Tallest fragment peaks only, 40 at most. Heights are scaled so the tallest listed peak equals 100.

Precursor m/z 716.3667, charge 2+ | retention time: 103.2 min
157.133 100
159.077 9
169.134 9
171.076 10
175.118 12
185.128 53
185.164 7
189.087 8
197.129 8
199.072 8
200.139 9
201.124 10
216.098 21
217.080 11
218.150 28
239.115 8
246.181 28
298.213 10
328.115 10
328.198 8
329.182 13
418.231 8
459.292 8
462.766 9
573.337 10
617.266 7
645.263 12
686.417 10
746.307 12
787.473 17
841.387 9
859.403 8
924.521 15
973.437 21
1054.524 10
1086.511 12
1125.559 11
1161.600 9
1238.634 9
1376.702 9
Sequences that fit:
1. SGAYEHTINLQAK: high
Precursor error: +2.4 ppm | Source protein: ABC-type transporter, periplasmic component (Rmet_2122, Q1LLH5) | Location: 93-105 | Precursor neutral mass: 1430.719 Da | Termini: one end was not made by the enzyme | Order not shown by the fragments: S1-A3, Y4-E5, A12-K13
Fragment ions: 200.14 = y2-H2O | 201.12 = y2-NH3 | 216.10 = b3 | 218.15 = y2 | 328.20 = y3-H2O | 329.18 = y3-NH3 | 459.29 = y4 | 462.77 = y8^2+ | 573.34 = y5 | 617.27 = a6 | 645.26 = b6 | 686.42 = y6 | 746.31 = b7 | 787.47 = y7 | 841.39 = b8-H2O | 859.40 = b8 | 924.52 = y8 | 973.44 = b9 | 1086.51 = b10

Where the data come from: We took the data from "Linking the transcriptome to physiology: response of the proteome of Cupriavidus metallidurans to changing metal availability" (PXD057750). Sample organism: Cupriavidus metallidurans CH34. Sample conditions: medium: Tris-buffered mineral salt medium with sodium gluconate. Digestion enzyme: trypsin. The instrument was Orbitrap Exploris 480, and the fragmentation method was HCD.